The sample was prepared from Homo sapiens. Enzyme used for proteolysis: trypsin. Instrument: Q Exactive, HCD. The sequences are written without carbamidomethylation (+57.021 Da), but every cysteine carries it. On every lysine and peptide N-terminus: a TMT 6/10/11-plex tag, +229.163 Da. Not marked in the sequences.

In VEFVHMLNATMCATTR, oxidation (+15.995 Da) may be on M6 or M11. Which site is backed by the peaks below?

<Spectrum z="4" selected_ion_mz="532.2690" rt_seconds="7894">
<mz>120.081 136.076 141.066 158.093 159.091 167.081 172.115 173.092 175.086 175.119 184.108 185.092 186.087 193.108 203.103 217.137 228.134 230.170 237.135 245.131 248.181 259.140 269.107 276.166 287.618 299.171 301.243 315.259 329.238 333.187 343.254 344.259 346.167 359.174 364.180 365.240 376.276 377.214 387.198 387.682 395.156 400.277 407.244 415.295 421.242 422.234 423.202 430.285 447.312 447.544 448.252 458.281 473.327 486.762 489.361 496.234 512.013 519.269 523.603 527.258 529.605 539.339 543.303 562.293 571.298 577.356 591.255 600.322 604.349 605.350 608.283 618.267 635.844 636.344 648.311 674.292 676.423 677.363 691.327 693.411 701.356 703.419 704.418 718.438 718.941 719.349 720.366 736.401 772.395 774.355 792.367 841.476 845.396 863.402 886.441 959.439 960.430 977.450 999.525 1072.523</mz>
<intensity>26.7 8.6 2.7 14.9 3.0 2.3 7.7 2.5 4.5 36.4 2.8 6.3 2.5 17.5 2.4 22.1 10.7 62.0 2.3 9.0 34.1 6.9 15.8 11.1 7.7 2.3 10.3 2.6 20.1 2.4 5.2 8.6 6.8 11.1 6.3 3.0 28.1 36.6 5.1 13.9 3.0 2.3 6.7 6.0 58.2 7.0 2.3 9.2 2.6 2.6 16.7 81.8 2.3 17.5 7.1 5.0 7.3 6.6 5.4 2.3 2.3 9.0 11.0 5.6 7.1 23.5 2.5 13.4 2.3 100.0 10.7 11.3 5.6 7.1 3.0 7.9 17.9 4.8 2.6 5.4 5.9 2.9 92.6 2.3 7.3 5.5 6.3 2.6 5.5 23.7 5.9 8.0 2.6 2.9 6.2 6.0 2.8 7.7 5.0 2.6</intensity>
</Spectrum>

There is a fit between b6++ at 486.762, b7++ at 543.303 and b8++ at 600.322 and M11, and none between b6++ at 486.762, b7++ at 543.303 and b8++ at 600.322 and M6. The modification sits at M11, so the peptide is VEFVHMLNATM[+15.9949]CATTR.

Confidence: fairly high
Peaks accounted for: Imm-F 120.081, y1-NH3 158.093, int AT 173.092, y1 175.119, int TT-H2O 185.092, int NA 186.087, int TT 203.103, int ML-CO 217.137, int LN 228.134, tag ion 230.170, int VH 237.135, int ML 245.131, y2-NH3 259.140, int HM 269.107, y2 276.166, int LNA 299.171, a1 301.243, b1 329.238, int MLN 359.174, y3 377.214, b5++ 421.242, a2 430.285, y4 448.252, b2 458.281, b6++ 486.762, int HMLN 496.234, b7++ 543.303, a3 577.356, y5-NH3 591.255, b8++ 600.322, b3 605.350, y5 608.283, b9++ 635.844, b9++ 13C 636.344, a4 676.423, b10-H2O++ 677.363, b4 704.418, y7-CH4SO 792.367, b5 841.476, y8-CH4SO 863.402, y9-CH4SO 977.450